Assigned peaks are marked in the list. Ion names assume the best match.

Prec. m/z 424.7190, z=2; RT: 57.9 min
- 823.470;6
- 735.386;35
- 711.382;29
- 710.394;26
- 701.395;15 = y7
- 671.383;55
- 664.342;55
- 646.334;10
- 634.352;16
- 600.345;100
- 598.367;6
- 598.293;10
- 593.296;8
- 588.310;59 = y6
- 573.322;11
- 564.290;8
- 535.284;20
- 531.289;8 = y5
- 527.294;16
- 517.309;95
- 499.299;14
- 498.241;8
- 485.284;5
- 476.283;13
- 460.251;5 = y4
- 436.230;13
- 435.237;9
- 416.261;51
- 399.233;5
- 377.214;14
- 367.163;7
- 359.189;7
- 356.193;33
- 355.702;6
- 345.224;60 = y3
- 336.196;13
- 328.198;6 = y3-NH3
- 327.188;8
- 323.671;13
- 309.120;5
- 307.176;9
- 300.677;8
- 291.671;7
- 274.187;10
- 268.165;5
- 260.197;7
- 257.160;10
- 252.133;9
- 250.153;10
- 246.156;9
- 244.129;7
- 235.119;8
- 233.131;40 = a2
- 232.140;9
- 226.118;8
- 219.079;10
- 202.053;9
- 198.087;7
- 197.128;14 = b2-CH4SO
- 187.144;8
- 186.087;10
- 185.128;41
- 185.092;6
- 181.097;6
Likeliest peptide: M(ox)LGADGLR [very strong, 99%]
Chemical formula: C34H61N11O12S | Backbone bonds with an ion: 5 of 7 | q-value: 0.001 | Residues the ladder does not order: G6-R8
Probably mixed in: LAM(ox)TAAVR (2+, m/z 424.74): b2 185.13, y2 274.19, y4 416.26, y5 517.31, y6 664.34, y7 735.39

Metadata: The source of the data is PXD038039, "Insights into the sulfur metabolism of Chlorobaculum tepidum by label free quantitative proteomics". The sample under study is from Chlorobaculum tepidum TLS. Label-free proteomics of the green sulfur bacterium Chlorobaculum tepidum at different metabolic states: sulfur production (10 h), start (20 h) and end (40 h) of sulfur consumption after incubation. Whole cell lysates and purified extracellular sulfur globules were analysed. Recorded for this sample: material: whole cell lysate; time: 40 hours post incubation. Protease used: trypsin. The spectra were recorded with HCD fragmentation.